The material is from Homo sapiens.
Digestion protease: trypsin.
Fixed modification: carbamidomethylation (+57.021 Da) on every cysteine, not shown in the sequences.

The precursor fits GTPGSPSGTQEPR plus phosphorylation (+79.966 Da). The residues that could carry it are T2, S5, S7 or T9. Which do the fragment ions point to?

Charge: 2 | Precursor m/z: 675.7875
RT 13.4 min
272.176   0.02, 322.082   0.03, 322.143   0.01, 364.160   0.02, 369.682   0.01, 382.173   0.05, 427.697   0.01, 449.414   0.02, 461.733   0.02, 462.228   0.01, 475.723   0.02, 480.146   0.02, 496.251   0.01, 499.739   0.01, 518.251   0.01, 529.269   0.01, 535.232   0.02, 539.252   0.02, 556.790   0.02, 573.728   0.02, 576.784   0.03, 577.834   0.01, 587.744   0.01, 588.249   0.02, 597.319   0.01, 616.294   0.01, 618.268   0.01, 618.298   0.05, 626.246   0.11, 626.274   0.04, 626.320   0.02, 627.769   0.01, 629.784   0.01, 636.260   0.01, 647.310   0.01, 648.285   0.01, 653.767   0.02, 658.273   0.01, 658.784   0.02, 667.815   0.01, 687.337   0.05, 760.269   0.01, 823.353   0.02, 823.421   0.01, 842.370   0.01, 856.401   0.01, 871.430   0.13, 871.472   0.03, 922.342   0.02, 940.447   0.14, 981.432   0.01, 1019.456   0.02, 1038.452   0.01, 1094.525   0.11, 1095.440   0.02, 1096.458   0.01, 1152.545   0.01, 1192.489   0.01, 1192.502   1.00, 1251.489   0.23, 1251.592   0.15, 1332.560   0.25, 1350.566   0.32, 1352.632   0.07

A fit to b5 at 480.146 and y8 at 871.430 is obtained with S5 and not with S7. The evidence from y10 at 1095.440 and y11 at 1192.502 fits S5 and not T2. Compatible with b5 at 480.146, y6 at 687.337 and y8 at 871.430: S5. Not compatible: T9. The modified site is S5, giving GTPGS[Phospho]PSGTQEPR.

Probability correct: 99%
Peak assignments:
b5-H3PO4 382.173
y8-NH3 2+ 427.697
b5 480.146
y4 529.269
y11-H2O 2+ 587.744
y11-H2O 2+ 13C 588.249
y6 687.337
y8 871.430
y9-H3PO4 940.447
b11-H3PO4 981.432
y11-H3PO4 1094.525
y10 1095.440
y11 1192.502
prec 1350.566